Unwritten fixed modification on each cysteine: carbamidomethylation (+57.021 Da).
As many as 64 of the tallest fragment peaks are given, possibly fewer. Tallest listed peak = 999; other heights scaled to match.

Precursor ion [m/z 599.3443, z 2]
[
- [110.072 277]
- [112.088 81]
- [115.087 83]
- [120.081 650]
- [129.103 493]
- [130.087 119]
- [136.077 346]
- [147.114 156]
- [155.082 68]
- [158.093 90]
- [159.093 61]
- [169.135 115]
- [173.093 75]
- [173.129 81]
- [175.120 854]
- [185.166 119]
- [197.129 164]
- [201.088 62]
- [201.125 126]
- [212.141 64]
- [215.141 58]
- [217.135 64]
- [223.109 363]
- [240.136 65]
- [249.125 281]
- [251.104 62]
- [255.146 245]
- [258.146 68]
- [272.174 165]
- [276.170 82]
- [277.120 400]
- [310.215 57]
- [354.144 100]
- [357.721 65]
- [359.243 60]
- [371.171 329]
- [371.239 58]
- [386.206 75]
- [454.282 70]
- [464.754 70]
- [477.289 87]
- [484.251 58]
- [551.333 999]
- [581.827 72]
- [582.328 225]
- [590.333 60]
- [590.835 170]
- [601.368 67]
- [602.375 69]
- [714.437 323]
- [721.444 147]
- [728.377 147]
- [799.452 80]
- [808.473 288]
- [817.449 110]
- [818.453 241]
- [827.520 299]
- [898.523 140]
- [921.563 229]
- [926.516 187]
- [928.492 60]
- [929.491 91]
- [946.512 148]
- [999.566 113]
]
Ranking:
* (+42.01)-RGDLPFVVPR (0.85)
PTMs: acetylation on the N-terminus
Calculated monoisotopic mass: 1196.6666 Da
Bond coverage: 7 of 9
Species: Homo sapiens
Neutral mass: 1196.674 Da
Annotation: 175.120 [y1] | 120.081 [Imm-F] | 371.171 [b3] | 714.437 [y6] | 827.520 [y7] | 255.146 [y2-NH3] | 926.516 [b8] | 590.835 [precursor-NH3++] | 272.174 [y2] | 728.377 [b6] | 898.523 [a8] | 999.566 [y9] | 354.144 [b3-NH3] | 158.093 [y1-NH3] | 112.088 [Imm-R-NH3] | 357.721 [y6++] | 590.333 [precursor-H2O++] | 371.239 [y3] | 484.251 [b4]

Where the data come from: Sample organism: Homo sapiens. Recorded for this sample: material: integrin adhesion complexes from keratinocytes; time: 72 h culture; extract: DTBP-crosslinked integrin adhesion complex isolation, in-gel trypsin digestion. Protease used: trypsin. The experiment used Q Exactive HF as its mass spectrometer.